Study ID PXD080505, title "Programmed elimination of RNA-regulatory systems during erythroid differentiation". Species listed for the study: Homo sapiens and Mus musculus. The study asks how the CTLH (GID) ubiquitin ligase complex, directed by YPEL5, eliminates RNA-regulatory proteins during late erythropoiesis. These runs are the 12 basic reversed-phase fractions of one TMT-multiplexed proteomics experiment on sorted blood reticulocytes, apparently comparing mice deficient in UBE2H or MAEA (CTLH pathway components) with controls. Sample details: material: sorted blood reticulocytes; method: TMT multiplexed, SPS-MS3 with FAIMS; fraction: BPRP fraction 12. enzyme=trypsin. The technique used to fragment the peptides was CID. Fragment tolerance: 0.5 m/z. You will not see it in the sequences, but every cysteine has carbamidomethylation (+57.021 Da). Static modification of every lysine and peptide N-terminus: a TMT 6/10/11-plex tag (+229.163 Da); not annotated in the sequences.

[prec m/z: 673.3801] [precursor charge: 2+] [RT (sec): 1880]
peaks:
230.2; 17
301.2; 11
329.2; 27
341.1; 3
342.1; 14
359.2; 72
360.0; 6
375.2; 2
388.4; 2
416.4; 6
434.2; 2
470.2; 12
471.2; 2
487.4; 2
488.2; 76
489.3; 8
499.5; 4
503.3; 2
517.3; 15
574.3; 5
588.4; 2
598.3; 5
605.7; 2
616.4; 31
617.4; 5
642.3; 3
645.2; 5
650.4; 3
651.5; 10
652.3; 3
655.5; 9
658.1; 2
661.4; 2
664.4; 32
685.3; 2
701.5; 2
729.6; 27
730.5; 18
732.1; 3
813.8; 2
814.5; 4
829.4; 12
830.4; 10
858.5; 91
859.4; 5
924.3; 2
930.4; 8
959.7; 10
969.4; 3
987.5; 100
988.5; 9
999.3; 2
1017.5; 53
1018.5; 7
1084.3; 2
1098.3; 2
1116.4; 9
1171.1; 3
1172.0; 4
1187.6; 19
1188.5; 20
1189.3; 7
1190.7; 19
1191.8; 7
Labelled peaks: a(1) 301.2 | b(1) 329.2 | y(3)-H2O 341.1 | y(3)-NH3 342.1 | y(3) 359.2 | y(3) M+1 360.0 | b(2) 416.4 | y(4)-H2O 470.2 | y(4) 488.2 | b(3) 517.3 | b(4)-H2O 598.3 | b(4) 616.4 | parent-H2O++ 664.4 | a(5) 701.5 | b(5) 729.6 | y(7) 829.4 | b(6) 858.5 | b(6) M+1 859.4 | y(8) 930.4 | b(7)-H2O 969.4 | b(7) 987.5 | b(7) M+1 988.5 | y(9) 1017.5 | y(9) M+1 1018.5
Suggested sequence: VSTVLEEPSR, probability 99%
Modifications: only the fixed ones; Elemental formula: C55[13C]4H101N14[15N]O20; Theoretical neutral mass: 1344.7452 Da; Bond coverage: 7 of 9; Species: Mus musculus; Measured neutral mass: 1344.746 Da; Peptide ends: one end was not made by the enzyme; Residues the ladder does not order: P8-R10